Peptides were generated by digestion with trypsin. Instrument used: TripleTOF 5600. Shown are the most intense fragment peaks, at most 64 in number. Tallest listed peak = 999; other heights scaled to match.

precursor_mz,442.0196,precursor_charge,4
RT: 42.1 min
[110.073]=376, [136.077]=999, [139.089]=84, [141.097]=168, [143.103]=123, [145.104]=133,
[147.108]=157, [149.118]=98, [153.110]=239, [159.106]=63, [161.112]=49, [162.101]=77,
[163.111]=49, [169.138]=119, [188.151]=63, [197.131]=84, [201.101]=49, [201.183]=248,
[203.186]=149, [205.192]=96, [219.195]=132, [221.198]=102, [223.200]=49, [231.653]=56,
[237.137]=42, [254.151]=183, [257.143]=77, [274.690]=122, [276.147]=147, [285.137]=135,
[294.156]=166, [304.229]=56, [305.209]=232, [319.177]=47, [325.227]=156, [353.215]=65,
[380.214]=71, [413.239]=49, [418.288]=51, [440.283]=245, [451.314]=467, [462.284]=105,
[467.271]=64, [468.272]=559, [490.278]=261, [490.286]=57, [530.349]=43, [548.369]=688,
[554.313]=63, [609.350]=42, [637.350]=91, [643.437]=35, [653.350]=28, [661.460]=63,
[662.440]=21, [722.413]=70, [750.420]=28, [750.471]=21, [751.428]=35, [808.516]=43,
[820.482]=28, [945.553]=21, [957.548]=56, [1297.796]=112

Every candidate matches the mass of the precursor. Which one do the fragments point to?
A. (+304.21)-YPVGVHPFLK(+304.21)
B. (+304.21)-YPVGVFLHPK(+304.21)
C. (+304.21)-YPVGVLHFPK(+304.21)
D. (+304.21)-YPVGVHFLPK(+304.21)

D ((+304.21)-YPVGVHFLPK(+304.21)). Per candidate, the matched b and y ions number 6 for A, 7 for B, 7 for C and 10 for D.

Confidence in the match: 0.99
Fragment matches: 451.314 [y1], 548.369 [y2], 274.690 [y2^2], 661.460 [y3], 808.516 [y4], 1297.796 [y9], 468.272 [b1], 820.482 [b5], 957.548 [b6], 609.350 [b8^2], 440.283 [a1], 254.151 [PVG internal], 294.156 [GVH internal], 353.215 [PVGV internal], 490.278 [PVGVH internal], 110.073 [immonium H], 136.077 [immonium Y], 305.209 [tag ion]